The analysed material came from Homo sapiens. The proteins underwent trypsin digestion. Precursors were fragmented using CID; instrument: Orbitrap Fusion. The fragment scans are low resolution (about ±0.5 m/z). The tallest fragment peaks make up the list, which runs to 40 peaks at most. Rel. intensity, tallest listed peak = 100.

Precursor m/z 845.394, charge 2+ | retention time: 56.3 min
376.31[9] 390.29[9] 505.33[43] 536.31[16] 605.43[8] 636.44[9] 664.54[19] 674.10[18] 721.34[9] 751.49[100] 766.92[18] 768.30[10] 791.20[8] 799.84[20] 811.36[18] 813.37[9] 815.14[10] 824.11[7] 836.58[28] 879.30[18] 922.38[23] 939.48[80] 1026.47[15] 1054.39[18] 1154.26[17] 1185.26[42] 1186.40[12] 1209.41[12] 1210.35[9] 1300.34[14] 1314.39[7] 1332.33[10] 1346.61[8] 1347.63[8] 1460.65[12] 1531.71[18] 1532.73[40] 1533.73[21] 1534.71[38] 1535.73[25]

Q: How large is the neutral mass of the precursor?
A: Take the m/z, subtract 1.00728, multiply what remains by 2, and you get 1688.773 Da.

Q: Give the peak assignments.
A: 376.31 -> y1, 390.29 -> b1, 505.33 -> b2, 536.31 -> y2, 636.44 -> b3, 664.54 -> y3, 751.49 -> b4, 811.36 -> y4, 836.58 -> p-H2O^2, 879.30 -> b5, 922.38 -> y5-NH3, 939.48 -> y5, 1026.47 -> b6, 1054.39 -> y6, 1154.26 -> b7, 1185.26 -> y7, 1186.40 -> y7 iso1, 1300.34 -> y8, 1314.39 -> b8

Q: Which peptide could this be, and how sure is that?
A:
1. [+229.1629]-C[+57.0215]DMDQFQC[+57.0215]K[+229.1629] (prob. 99%)

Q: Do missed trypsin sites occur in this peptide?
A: None present.